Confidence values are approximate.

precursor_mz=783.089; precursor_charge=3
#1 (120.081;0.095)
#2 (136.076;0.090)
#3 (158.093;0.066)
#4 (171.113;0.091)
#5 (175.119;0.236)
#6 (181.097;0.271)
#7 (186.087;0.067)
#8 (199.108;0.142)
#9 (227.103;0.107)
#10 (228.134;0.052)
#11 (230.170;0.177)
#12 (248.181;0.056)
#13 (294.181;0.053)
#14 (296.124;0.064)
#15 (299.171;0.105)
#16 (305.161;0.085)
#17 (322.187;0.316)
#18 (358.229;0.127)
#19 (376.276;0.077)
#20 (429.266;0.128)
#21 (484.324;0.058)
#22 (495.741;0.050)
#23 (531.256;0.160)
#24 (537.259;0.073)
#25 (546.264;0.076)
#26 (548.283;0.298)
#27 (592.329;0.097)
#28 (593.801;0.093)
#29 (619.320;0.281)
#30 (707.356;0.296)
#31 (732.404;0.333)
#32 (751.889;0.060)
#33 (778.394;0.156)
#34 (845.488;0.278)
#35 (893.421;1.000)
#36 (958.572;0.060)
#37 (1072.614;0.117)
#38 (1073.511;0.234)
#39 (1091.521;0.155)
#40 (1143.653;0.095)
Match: [TMT6plex]-QAYDADPTLANLLLAPEFR
Estimated probability: 0.99
Modifications: a TMT 6/10/11-plex tag on the N-terminus
Monoisotopic mass: 2346.2423 Da
Explained intensity: 90%
Cleavages seen: 16 of 18
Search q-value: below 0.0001
Observed mass: 2346.245 Da
Peak assignments: 120.081 = imm F | 136.076 = imm Y | 158.093 = y1-NH3 | 171.113 = int PT-CO | 175.119 = y1 | 181.097 = int PT-H2O | 186.087 = int AN | 199.108 = int PT | 227.103 = int PE | 228.134 = int NL | 230.170 = intact tag | 299.171 = int LAN | 305.161 = y2-NH3 | 322.187 = y2 | 358.229 = b1 | 429.266 = b2 | 531.256 = y4-NH3 | 548.283 = y4 | 592.329 = b3 | 619.320 = y5 | 707.356 = b4 | 732.404 = y6 | 778.394 = b5 | 845.488 = y7 | 893.421 = b6 | 958.572 = y8 | 1072.614 = y9 | 1073.511 = b8-H2O | 1091.521 = b8 | 1143.653 = y10

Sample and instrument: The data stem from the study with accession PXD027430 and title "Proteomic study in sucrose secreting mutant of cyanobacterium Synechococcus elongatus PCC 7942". The sample was prepared from Synechococcus elongatus PCC 7942 = FACHB-805. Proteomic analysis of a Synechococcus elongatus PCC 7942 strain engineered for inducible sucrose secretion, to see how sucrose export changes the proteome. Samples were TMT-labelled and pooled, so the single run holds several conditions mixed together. Sample conditions: strain: PCC 7942. Proteins were subjected to digestion with trypsin. The peptides were measured on Q Exactive HF.